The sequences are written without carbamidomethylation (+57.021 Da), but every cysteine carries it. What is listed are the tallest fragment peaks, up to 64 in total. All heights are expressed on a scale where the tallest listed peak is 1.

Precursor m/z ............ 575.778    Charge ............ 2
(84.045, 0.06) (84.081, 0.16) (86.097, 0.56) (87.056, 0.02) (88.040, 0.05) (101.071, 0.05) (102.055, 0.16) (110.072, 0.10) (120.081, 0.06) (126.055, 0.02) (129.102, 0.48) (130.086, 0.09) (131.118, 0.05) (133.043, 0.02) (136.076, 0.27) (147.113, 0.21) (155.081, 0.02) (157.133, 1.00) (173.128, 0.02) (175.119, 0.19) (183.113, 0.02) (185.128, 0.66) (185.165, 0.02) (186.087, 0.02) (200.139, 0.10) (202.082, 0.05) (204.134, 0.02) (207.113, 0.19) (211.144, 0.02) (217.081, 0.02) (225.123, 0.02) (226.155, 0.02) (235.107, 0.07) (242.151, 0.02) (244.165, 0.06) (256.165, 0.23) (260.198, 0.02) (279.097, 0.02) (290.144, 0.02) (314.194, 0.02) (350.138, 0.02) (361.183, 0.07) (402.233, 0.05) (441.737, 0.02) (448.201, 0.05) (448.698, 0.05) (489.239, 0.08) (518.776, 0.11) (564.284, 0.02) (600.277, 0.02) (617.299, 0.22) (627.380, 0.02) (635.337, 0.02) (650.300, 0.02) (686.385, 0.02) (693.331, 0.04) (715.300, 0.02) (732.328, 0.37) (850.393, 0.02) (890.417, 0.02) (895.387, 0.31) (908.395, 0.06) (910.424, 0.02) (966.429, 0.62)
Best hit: AIAYDQQADR
Est. probability: 0.99
Modified residues: none
Elemental formula: C48H75N15O18
Calculated mass: 1149.5415 Da
Cleavages seen: 8 of 9
Neutral mass: 1149.541 Da
Order taken from the database: A1-I2
Peaks accounted for: a2 at 157.133; b2 at 185.128; y8 at 966.429; imm(L/I) at 86.097; y6 at 732.328; y7 at 895.387; imm(Y) at 136.076; b3 at 256.165; y5 at 617.299; y1 at 175.119; internal-AY-CO at 207.113; y4 at 489.239; internal-AY at 235.107; y3 at 361.183; imm(Q-NH3) at 84.045; imm(Q) at 101.071; y7^2 at 448.201; imm(D) at 88.040; y5-NH3 at 600.277; y2 at 290.144; y6-NH3 at 715.300; internal-YD at 279.097

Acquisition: Cleavage enzyme: trypsin.